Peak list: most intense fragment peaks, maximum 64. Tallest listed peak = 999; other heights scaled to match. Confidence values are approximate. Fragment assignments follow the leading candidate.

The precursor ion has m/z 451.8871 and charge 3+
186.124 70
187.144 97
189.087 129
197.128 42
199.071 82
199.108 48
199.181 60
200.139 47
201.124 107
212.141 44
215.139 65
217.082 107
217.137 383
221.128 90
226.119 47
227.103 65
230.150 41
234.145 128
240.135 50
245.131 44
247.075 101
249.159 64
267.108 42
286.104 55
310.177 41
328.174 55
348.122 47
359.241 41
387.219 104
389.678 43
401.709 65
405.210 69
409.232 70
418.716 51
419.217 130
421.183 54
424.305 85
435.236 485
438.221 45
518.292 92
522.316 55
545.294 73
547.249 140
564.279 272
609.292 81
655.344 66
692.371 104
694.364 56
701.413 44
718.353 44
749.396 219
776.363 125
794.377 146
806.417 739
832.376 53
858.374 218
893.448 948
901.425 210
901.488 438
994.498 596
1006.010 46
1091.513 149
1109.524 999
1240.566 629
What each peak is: y3 +PYR = 435.236, y4 +E = 564.279, y5 +K = 692.371, y6 +G = 749.396, y7 +G = 806.417, y8 +S = 893.448, y9 +T = 994.498, y10 +D = 1109.524, y11 +M = 1240.566, b2 +LM = 245.131, y4-NH3 = 547.249, y8-H2O^2 = 438.221, y10-H2O = 1091.513, a2 = 217.137, internal GK = 186.124, internal TS = 189.087, internal DT-H2O = 199.071, internal EP-CO = 199.108, internal DT = 217.082, internal EP = 227.103, internal MD = 247.075, internal MDT = 348.122
Proposed peptide: LMDTSGGKEPYR
Estimated confidence: 0.99
Modifications: none | Precursor error: +0.0 ppm | Intensity explained: 64% | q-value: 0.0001 | Order not fixed by the main ion series: P10-R12

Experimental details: The sample material stems from Saccharomyces cerevisiae. Protease: trypsin. The measurements were made on Orbitrap Fusion Lumos. Charge deconvolution was applied to those fragments whose charge was readable.